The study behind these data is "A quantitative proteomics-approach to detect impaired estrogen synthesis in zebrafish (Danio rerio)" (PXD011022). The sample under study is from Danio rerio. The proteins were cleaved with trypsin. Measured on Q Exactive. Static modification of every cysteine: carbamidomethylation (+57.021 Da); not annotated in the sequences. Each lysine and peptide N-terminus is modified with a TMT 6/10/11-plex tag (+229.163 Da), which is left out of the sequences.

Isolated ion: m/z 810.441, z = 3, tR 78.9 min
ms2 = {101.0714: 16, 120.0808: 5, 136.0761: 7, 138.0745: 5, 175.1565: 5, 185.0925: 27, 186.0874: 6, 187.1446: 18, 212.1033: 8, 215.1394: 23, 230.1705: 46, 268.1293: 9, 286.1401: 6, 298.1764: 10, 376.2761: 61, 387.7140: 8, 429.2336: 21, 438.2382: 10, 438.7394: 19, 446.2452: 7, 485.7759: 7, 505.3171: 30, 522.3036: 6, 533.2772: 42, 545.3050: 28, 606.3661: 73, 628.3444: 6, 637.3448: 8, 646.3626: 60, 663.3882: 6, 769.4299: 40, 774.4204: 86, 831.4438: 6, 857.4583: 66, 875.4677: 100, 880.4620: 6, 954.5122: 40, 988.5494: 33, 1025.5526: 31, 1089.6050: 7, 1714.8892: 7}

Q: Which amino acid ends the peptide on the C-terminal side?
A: That is lysine (K).

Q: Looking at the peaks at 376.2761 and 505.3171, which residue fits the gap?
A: The gap comes to 129.0410. The residue that fits is glutamate (E), residue mass 129.0426.

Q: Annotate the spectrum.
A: 101.0714 -> Q immonium; 136.0761 -> Y immonium; 186.0874 -> int(GQ); 187.1446 -> int(TI-CO); 215.1394 -> int(TI); 230.1705 -> whole tag; 376.2761 -> y1; 446.2452 -> b2; 505.3171 -> y2; 533.2772 -> b3; 606.3661 -> y3; 628.3444 -> b4-H2O; 646.3626 -> b4; 769.4299 -> y4; 774.4204 -> b5; 857.4583 -> b6-H2O; 875.4677 -> b6; 880.4620 -> y5-NH3; 954.5122 -> y6; 988.5494 -> b7; 1025.5526 -> y7; 1089.6050 -> b8

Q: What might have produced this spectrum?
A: SESLQTITTTLAGQYTEK (almost certain, 99%)

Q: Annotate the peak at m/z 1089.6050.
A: Peak m/z 1089.6050 -> b8: the first 8 residues (SESLQTIT), charge 1+.